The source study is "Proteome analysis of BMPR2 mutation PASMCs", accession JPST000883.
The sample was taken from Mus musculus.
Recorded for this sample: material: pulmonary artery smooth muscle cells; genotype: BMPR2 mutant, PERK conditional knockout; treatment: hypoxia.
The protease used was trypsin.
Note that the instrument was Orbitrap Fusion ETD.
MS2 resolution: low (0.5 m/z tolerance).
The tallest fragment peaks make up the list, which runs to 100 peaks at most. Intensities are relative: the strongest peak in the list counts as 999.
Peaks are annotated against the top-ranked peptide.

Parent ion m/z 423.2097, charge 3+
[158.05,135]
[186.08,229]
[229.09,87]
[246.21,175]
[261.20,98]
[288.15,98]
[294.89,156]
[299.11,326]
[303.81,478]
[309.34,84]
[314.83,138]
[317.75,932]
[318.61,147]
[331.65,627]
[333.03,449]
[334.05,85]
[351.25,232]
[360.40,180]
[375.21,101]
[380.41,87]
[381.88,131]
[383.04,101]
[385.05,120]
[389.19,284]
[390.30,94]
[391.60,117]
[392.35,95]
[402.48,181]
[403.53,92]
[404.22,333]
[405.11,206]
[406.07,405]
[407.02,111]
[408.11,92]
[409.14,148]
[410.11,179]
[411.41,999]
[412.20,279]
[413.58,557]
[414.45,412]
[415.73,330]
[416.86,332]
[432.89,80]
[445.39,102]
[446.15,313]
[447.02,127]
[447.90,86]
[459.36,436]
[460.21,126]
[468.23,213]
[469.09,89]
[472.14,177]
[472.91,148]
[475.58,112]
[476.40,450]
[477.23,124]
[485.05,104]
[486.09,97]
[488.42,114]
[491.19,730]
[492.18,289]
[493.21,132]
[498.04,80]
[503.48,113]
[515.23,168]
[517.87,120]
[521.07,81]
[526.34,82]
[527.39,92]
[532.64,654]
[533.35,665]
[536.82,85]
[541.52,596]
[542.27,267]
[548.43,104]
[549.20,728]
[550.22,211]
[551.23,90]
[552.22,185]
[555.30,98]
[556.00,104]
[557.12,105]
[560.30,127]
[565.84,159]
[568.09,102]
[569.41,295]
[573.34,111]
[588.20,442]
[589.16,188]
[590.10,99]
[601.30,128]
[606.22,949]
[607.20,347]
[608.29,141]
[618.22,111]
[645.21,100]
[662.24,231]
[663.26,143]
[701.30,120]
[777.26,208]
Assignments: 333.03 = y2 +WK, 404.22 = y3 +A, 491.19 = y4 +S, 606.22 = y5 +D, 303.81 = y5 2+, 541.52 = y9 2+, 186.08 = b2 +NA, 299.11 = b3 +L, 446.15 = b4 +F, 549.20 = b5 +C, 662.24 = b6 +L, 331.65 = b6 2+, 777.26 = b7 +D, 389.19 = b7 2+, 468.23 = b9 2+ +SA, 459.36 = b9-H2O 2+, 158.05 = a2, 447.02 = b4 M+1, 492.18 = y4 M+1, 550.22 = b5 M+1, 607.20 = y5 M+1
Call: NALFCLDSAWK, probability 0.99
PTMs: none
Molecular formula: C58H86N14O16S
Calculated monoisotopic mass: 1266.6067 Da
Bond coverage: 8 of 10
Protein match: Alpha-2-macroglobulin (A2M, Q7SIH1)
Residues: 1160-1170
Precursor neutral mass: 1266.607 Da